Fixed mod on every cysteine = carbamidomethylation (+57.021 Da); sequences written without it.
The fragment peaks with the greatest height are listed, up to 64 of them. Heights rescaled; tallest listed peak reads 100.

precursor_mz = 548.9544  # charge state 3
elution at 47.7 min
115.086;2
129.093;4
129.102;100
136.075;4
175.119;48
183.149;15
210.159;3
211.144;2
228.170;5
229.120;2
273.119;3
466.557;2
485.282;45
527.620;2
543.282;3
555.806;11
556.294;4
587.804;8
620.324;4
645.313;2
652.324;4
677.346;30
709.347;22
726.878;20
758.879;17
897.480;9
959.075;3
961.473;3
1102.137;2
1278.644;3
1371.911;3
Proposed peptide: KVNEGRPM[Oxidation]VNTIDR
Est. probability: 90%
Modified residues: oxidation on M8 | Formula: C67H117N23O23S | Calculated monoisotopic mass: 1643.8413 Da | Precursor error: +0.0 ppm | Backbone bonds with an ion: 6 of 13 | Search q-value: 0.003 | Measured neutral mass: 1643.841 Da | Termini: one end was not made by the enzyme | Residues whose order the peaks leave open: G5-R6, P7-D13
Interpreted peaks:
175.119: y1+
210.159: b2-H2O+
211.144: b2-NH3+
228.170: b2+
273.119: y2-NH3+
527.620: precursor-CH4SO+++
543.282: precursor-NH3+++
555.806: y10-CH4SO++
587.804: y10++
620.324: y11-CH4SO++
652.324: y11++
677.346: y12-CH4SO++
709.347: y12++
726.878: y13-CH4SO++
758.879: y13++
897.480: y8-CH4SO+
961.473: y8+

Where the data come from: The sample was prepared from Phormidium sp. OSCR. The peptides result from digestion with trypsin. Instrument: Q Exactive, HCD.